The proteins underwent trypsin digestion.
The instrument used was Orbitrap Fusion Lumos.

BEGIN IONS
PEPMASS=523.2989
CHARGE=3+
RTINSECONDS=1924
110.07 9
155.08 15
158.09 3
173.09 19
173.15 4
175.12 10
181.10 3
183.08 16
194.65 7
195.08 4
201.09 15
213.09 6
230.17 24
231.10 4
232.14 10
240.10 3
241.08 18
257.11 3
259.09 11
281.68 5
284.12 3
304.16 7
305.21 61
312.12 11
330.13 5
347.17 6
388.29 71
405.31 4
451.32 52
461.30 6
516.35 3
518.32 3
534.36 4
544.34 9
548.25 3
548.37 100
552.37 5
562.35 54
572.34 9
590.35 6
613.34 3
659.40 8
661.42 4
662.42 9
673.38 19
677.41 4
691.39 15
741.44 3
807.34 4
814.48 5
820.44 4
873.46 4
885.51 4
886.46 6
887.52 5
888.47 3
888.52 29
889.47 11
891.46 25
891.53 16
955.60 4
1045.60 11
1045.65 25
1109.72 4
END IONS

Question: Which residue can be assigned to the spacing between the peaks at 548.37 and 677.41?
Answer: The step is 129.04; glutamate (E) has residue mass 129.04 and matches it.

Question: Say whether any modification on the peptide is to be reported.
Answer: Yes. On the peptide: a TMTpro tag on K5 and a TMTpro tag on K8.

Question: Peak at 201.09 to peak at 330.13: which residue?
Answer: Delta = 129.04; match: glutamate (E) (residue mass 129.04).

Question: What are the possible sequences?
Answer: EAEEK[TMTpro]EPK[TMTpro] - secure

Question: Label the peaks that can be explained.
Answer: 548.37 = y2, 305.21 = intact tag, 451.32 = y1, 173.09 = a2, 673.38 = internal EEK[TMTpro]-H2O, 183.08 = b2-H2O, 691.39 = internal EEK[TMTpro], 201.09 = b2, 312.12 = b3-H2O, 659.40 = y3-H2O, 330.13 = b3, 1109.72 = y4, 873.46 = b5-H2O, 677.41 = y3, 820.44 = internal EEK[TMTpro]E

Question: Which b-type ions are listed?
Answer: b2 and b3.

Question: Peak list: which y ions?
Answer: y1, y2, y3 and y4.

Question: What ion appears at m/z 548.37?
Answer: m/z 548.37 is assigned as y2, that is, the last 2 residues (PK), charge 1+.